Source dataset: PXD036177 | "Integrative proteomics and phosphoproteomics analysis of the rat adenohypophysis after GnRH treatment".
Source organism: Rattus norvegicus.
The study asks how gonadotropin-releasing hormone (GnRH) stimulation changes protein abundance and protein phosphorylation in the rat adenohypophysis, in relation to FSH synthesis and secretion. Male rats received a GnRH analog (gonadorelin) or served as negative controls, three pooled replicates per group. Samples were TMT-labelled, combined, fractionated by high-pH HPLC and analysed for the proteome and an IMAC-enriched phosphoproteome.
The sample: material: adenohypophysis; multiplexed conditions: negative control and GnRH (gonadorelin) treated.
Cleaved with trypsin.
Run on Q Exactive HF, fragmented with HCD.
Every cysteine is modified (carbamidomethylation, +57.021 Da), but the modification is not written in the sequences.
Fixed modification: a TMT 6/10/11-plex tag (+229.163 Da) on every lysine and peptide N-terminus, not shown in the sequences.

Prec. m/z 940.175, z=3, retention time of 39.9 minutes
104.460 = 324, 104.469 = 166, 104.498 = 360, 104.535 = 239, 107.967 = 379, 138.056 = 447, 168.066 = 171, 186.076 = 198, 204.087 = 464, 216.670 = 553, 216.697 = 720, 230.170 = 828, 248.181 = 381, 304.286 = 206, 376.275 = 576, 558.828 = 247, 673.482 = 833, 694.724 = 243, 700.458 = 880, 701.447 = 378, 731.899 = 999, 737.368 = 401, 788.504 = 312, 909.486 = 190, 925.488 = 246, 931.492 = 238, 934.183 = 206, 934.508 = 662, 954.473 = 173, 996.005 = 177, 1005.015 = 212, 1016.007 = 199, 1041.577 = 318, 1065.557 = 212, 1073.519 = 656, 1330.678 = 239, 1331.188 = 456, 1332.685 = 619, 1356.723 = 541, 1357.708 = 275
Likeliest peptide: QTYDKFDANMRSDDALLK (fairly high)
Explained intensity: 36%
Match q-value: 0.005
Source protein: Somatotropin (Gh1, P01244)
Position in protein: 165-182
Order not fixed by the main ion series: Q1-D4, K5-D7, A8-D13, A15-L17
Labelled peaks: 230.170: intact tag, 376.275: y1, 673.482: y4, 731.899: y11++, 737.368: b4, 788.504: y5, 1016.007: b13++, 1041.577: y14++, 1073.519: b14++, 1356.723: b7